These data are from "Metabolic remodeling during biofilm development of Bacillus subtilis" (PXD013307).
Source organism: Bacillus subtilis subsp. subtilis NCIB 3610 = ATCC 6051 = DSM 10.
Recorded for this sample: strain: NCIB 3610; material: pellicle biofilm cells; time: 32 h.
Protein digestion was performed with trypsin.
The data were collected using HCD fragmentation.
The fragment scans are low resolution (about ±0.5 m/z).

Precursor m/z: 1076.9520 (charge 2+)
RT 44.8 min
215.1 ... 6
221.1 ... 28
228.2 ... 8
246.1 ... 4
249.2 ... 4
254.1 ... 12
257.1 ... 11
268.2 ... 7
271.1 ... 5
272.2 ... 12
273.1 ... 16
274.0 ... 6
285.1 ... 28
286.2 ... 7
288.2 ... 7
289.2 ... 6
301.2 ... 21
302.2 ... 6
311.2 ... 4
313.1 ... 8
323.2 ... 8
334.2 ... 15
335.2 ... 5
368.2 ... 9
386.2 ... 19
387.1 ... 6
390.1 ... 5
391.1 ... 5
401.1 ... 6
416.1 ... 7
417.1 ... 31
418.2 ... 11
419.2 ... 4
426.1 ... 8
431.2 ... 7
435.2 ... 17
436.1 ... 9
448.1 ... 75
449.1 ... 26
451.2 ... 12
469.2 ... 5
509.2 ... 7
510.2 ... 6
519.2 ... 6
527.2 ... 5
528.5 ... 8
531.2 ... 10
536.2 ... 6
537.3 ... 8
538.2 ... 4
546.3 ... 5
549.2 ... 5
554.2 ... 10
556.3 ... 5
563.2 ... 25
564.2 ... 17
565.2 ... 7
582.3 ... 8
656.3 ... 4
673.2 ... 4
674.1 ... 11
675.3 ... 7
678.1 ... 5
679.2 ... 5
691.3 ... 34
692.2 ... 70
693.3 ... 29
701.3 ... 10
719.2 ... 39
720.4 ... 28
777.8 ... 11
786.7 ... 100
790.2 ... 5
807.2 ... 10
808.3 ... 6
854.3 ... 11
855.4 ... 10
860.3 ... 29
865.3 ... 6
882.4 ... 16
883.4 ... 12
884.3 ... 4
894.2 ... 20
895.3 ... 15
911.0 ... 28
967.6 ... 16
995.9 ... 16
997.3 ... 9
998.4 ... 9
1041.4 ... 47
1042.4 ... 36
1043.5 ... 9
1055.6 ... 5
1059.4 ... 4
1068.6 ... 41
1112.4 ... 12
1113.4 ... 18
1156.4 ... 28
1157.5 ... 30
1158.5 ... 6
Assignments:
y2 +LR: 288.2
y3 +C(cam): 448.1
y4 +D: 563.2
y5 +E: 692.2
y6 +D: 807.2
y7 +S: 894.2
y8 +F: 1041.4
y9 +D: 1156.4
b2 +YG: 221.1
b3 +L: 334.2
b4 +T: 435.2
b5 +F: 582.3
b6 +H: 719.2
b7 +Y: 882.4
b8 +D: 997.3
b9 +D: 1112.4
y2-NH3: 271.1
y3-NH3: 431.2
y4-NH3: 546.3
y6-NH3: 790.2
b4-H2O: 417.1
b6-H2O: 701.3
a5: 554.2
a6: 691.3
a7: 854.3
y12^2+ or b13-H2O^2+: 786.7
b4-H2O 13C: 418.2
y3 13C: 449.1
y5 13C: 693.3
y6 13C: 808.3
y7 13C: 895.3
y8 13C: 1042.4
Candidate: YGLTFHYDDFSDEDC(cam)LR [very strong]
Chemical formula: C95H129N23O33S; Precursor mass error: +2.4 ppm; Share of listed intensity explained: 53%; Bond coverage: 14 of 16; Source protein: Cystathionine gamma-synthase/O-acetylhomoserine (thiol)-lyase (metI, O31631); Position in protein: 114-130; Observed mass: 2151.889 Da; Order not shown by the fragments: Y1-G2, L16-R17